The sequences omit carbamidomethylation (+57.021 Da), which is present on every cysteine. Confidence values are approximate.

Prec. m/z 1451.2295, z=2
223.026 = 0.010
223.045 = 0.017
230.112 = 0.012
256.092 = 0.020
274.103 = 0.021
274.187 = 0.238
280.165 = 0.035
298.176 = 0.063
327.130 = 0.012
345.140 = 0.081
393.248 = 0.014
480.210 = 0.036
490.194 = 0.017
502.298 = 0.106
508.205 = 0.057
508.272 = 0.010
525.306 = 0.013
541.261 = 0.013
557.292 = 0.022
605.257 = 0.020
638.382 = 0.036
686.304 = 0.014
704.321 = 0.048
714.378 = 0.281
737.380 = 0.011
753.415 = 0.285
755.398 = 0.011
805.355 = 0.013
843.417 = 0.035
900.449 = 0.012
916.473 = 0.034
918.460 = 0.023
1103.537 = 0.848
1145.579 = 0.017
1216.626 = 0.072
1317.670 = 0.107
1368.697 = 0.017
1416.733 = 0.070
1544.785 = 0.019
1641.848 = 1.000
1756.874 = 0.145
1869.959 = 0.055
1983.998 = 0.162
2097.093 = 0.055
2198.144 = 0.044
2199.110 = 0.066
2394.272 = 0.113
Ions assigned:
| m/z | ion |
|---|---|
| 274.19 | y2 |
| 502.30 | y4 |
| 714.38 | y6 |
| 843.42 | y7 |
| 1103.54 | y9 |
| 1216.63 | y10 |
| 1317.67 | y11 |
| 1416.73 | y12 |
| 1544.79 | y14 |
| 1641.85 | y15 |
| 1756.87 | y16 |
| 1869.96 | y17 |
| 1984.00 | y18 |
| 2097.09 | y19 |
| 2198.14 | y20 |
| 2394.27 | y22 |
| 274.10 | b3 |
| 345.14 | b4 |
| 508.21 | b5 |
| 605.26 | b6 |
| 704.32 | b7 |
| 918.46 | b9 |
| 1145.58 | b11 |
| 256.09 | b3-H2O |
| 327.13 | b4-H2O |
| 490.19 | b5-H2O |
| 686.30 | b7-H2O |
| 900.45 | b9-H2O |
| 480.21 | a5 |
| 230.11 | int(TGA) |
| 280.17 | int(PVT-H2O) |
| 298.18 | int(PVT) |
| 525.31 | int(PVTLN) |
Candidate peptides:
1. DTGAYPVTLNLDPGAVTLPYEPDIDVR (99%)
Modifications: none | Formula: C130H201N31O44 | Monoisotopic mass: 2900.4444 Da | Bond coverage: 19 of 26 | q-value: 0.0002 | Protein match: GTPase (NVIE_008320, A0A060HIC1) | Protein positions: 28-54 | Residues whose order the peaks leave open: D1-G3, G14-A15, P19-Y20, P22-D23, I24-D25, V26-R27

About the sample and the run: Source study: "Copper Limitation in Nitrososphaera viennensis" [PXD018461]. This one is from Nitrososphaera viennensis EN76. The sample: strain: EN76; material: cells; treatment: copper limitation (TETA chelator); time: 13 days; extract: TRIzol protein extract. Proteins were proteolysed with trypsin. MS/MS acquired on Q Exactive Plus. Note that fragments of known charge are reported as if singly charged.